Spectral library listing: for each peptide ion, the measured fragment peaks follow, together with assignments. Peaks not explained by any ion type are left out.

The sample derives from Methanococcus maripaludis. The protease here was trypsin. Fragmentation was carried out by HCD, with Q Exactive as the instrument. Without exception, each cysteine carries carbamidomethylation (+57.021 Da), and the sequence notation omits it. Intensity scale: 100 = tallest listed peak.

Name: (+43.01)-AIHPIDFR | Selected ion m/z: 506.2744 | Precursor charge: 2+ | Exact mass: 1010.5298
70.066 11 imm P
86.097 31 imm L/I
87.056 2 a1
110.072 100 imm H
115.051 2 b1
120.081 5 imm F
158.093 3 y1-NH3
175.119 10 y1
200.139 1 a2
223.156 3 IH-CO internal
228.134 2 b2
235.119 3 HP internal
251.150 4 IH internal
304.177 6 y2-H2O
305.161 3 y2-NH3
322.188 80 y2
324.180 5 y5++
326.171 4 PID internal
337.199 5 a3
365.195 10 b3
383.704 6 y6-H2O++
392.709 14 y6++
437.214 3 y3
463.230 4 HPID internal
630.324 3 y5-NH3
647.352 69 y5
690.357 3 b6
784.411 9 y6
Match confidence: strong, 85%

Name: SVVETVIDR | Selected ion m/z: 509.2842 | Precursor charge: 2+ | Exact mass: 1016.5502
72.082 47 imm V
74.061 2 imm T
84.045 2 imm E-H2O
86.097 14 imm L/I
102.056 2 imm E
112.088 2 imm R-NH3
158.093 2 y1-NH3
159.113 100 a2
171.149 2 VV-CO internal
173.129 2 TV-CO internal
175.119 31 y1
183.113 1 TV-H2O internal
185.165 1 VI-CO internal
187.108 54 b2
199.145 1 VV internal
201.124 16 TV internal
213.088 1 ET-H2O internal
213.160 1 VI internal
229.119 16 VE internal
231.099 2 ET internal
268.166 1 b3-H2O
273.120 2 y2-NH3
286.177 8 b3
290.147 4 y2
312.156 4 VET-H2O internal
330.167 5 VET internal
386.204 3 y3-NH3
403.231 12 y3
407.229 4 y7-H2O++
429.236 2 VVET internal
498.257 1 b5-H2O
502.300 11 y4
585.336 2 y5-H2O
603.347 44 y5
714.379 9 y6-H2O
732.390 39 y6
813.447 3 y7-H2O
831.459 41 y7
Match confidence: very strong, 99%

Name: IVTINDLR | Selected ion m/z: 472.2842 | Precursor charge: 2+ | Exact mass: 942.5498
72.082 40 imm V
74.061 5 imm T
86.097 100 imm L/I
87.056 5 imm N
112.088 2 imm R-NH3
158.093 3 y1-NH3
173.129 2 VT-CO internal
175.119 23 y1
185.165 57 a2
187.145 7 TI-CO internal
197.129 2 TI-H2O internal
201.123 3 VT internal
213.160 18 b2
215.140 3 TI internal
228.134 3 IN internal
288.204 32 y2
296.197 3 b3-H2O
329.185 2 TIN internal
403.231 2 y3
500.248 2 y4-NH3
517.273 8 y4
630.359 7 y5
731.406 32 y6
830.475 4 y7
Match confidence: very strong, 99%